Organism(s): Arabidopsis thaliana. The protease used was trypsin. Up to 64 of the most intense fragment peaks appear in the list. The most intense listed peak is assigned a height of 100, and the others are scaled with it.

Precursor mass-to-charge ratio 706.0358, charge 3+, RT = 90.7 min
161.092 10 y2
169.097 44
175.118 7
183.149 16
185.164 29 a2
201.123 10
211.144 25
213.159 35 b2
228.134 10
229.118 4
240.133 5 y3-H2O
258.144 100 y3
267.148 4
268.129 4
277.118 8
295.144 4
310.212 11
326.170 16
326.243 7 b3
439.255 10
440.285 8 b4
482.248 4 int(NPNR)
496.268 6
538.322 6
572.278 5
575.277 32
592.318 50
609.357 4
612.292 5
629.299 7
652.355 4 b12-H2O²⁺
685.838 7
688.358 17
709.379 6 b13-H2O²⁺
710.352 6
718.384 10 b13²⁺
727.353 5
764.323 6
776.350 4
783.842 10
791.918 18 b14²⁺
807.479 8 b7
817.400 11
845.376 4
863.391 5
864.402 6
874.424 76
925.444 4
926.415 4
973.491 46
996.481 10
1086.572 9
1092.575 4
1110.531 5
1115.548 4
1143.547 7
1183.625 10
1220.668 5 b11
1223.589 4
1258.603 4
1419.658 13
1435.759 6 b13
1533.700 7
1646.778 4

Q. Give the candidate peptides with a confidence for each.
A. {"VIINPNRPSTQTNFFEPAA": 0.99}

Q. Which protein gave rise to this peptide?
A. Transducin/WD40 repeat-like superfamily protein (TWD40-1, F4J0P2), residues 277 to 295 (other genes whose proteins hold it: 5).

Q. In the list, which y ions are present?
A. y2 and y3.

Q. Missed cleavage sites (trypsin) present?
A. Missed sites: 0.